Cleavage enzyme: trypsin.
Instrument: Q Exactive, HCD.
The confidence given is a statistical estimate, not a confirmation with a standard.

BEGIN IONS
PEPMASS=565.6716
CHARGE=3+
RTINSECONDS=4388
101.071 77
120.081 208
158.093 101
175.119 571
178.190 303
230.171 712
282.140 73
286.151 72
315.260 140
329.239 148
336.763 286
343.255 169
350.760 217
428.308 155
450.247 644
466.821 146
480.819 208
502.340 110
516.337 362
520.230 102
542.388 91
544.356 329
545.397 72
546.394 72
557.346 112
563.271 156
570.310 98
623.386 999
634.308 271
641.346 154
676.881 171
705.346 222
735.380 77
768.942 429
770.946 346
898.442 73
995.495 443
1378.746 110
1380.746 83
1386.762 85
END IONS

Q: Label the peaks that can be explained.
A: 101.071 is immonium Q; 120.081 is immonium F; 158.093 is y1-NH3+; 175.119 is y1+; 230.171 is whole tag; 286.151 is y2-NH3+; 315.260 is a1+; 343.255 is b1+; 350.760 is b2++; 450.247 is y3+; 480.819 is b4++; 516.337 is b5++; 623.386 is b7++; 676.881 is y9++; 735.380 is y6+; 898.442 is y7+; 995.495 is y8+

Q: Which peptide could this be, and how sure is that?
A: [TMT6plex]-LK[TMT6plex]PYAVDFQR, probability 0.99

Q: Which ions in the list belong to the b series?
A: b1, b2, b4, b5 and b7.

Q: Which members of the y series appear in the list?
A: y1, y3, y6, y7, y8 and y9.

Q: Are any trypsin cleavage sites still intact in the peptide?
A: Missed sites: 0.

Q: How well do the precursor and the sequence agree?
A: Theory gives m/z 565.6713; the error is then +0.5 ppm.